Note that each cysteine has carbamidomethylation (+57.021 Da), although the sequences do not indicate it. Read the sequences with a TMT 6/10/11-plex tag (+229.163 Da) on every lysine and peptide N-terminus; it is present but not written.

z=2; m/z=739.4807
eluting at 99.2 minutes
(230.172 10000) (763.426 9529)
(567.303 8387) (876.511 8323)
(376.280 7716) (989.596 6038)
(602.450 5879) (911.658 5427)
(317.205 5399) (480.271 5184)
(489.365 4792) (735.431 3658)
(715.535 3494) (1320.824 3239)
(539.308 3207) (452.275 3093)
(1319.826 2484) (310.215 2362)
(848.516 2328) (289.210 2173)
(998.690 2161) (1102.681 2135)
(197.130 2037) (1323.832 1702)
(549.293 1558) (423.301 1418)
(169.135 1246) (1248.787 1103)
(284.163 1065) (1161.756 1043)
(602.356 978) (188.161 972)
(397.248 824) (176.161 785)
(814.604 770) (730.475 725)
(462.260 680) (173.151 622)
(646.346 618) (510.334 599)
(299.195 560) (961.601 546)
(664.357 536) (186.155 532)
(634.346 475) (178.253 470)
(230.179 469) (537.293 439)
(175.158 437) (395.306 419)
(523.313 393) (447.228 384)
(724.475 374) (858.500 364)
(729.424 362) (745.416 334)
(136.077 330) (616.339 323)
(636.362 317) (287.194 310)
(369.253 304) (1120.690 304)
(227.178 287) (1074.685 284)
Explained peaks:
| m/z | ion |
|---|---|
| 136.077 | immonium Y |
| 169.135 | PV-CO internal |
| 197.130 | PV internal |
| 227.178 | IL internal |
| 230.172 | cleaved tag |
| 284.163 | SPV internal |
| 289.210 | a1 |
| 310.215 | PVI internal |
| 317.205 | b1 |
| 376.280 | y1 |
| 397.248 | SPVI internal |
| 423.301 | PVIL internal |
| 447.228 | YSPV internal |
| 452.275 | a2 |
| 462.260 | b2-H2O |
| 480.271 | b2 |
| 489.365 | y2 |
| 539.308 | a3 |
| 549.293 | b3-H2O |
| 567.303 | b3 |
| 602.450 | y3 |
| 636.362 | a4 |
| 646.346 | b4-H2O |
| 664.357 | b4 |
| 715.535 | y4 |
| 730.475 | prec-H2O 2+ |
| 735.431 | a5 |
| 745.416 | b5-H2O |
| 763.426 | b5 |
| 814.604 | y5 |
| 848.516 | a6 |
| 858.500 | b6-H2O |
| 876.511 | b6 |
| 911.658 | y6 |
| 961.601 | a7 |
| 989.596 | b7 |
| 998.690 | y7 |
| 1074.685 | a8 |
| 1102.681 | b8 |
| 1161.756 | y8 |
Leading candidate: SYSPVILIK - 0.99
Theoretical neutral mass: 1476.9321 Da; Backbone bonds with an ion: 8 of 8; Protein: Putative cell wall binding repeat 2-containing protein (Dhaf_4482, B8FWI5); Protein positions: 371-379; Taxon: Desulfitobacterium hafniense; Neutral mass: 1476.947 Da

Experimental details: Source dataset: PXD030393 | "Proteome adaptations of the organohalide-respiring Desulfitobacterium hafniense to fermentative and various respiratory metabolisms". This sample is of Desulfitobacterium hafniense DCB-2 origin. enzyme=trypsin. The fragmentation method was HCD, and the measurements were made on Orbitrap Fusion Lumos.